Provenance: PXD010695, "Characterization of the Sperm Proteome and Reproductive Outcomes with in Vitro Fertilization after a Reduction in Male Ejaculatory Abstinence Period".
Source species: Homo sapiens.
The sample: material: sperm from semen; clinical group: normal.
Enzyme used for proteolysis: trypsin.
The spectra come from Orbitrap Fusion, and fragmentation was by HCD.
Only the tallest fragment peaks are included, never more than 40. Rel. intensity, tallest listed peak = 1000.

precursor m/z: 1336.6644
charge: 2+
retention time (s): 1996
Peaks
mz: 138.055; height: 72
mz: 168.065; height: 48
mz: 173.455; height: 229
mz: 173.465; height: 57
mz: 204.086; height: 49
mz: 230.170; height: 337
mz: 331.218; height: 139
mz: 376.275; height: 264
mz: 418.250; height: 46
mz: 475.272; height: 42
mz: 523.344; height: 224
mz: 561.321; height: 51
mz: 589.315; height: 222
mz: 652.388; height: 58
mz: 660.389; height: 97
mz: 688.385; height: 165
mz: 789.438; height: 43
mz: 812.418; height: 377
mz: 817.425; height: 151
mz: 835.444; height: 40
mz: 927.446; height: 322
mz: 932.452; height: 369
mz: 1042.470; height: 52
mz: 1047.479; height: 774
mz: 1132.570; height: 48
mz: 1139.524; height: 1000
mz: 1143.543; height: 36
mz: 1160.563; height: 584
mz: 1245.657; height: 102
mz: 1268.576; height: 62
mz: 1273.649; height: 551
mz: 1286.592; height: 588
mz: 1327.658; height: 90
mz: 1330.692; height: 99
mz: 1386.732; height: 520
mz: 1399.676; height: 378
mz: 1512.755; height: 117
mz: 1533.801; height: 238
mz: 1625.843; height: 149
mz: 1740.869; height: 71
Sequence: [TMT6plex]-TSGNVEDDLIIFPDDC[Carbamidomethyl]EFK[TMT6plex]
Estimated probability: 0.99
Modified residues: a TMT 6/10/11-plex tag on the N-terminus, carbamidomethylation on C16 and a TMT 6/10/11-plex tag on K19 | Formula: C112[13C]8H184N24[15N]2O40S | Error: +1.9 ppm | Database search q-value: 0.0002 | Neutral mass: 2671.314 Da | Order taken from the database: none
Fragment ions: intact tag (230.170); b_1+ (331.218); y_1+ (376.275); b_2+ (418.250); b_3+ (475.272); y_2+ (523.344); a_4+ (561.321); b_4+ (589.315); y_3+ (652.388); a_5+ (660.389); b_5+ (688.385); y_4+ (812.418); b_6+ (817.425); y_5+ (927.446); b_7+ (932.452); y_6+ (1042.470); b_8+ (1047.479); a_9+ (1132.570); y_7+ (1139.524); b_9-NH3+ (1143.543); b_9+ (1160.563); a_10+ (1245.657); y_8-H2O+ (1268.576); b_10+ (1273.649); y_8+ (1286.592); precursor-H2O++ (1327.658); b_11+ (1386.732); y_9+ (1399.676); y_10+ (1512.755); b_12+ (1533.801); y_11+ (1625.843); y_12+ (1740.869)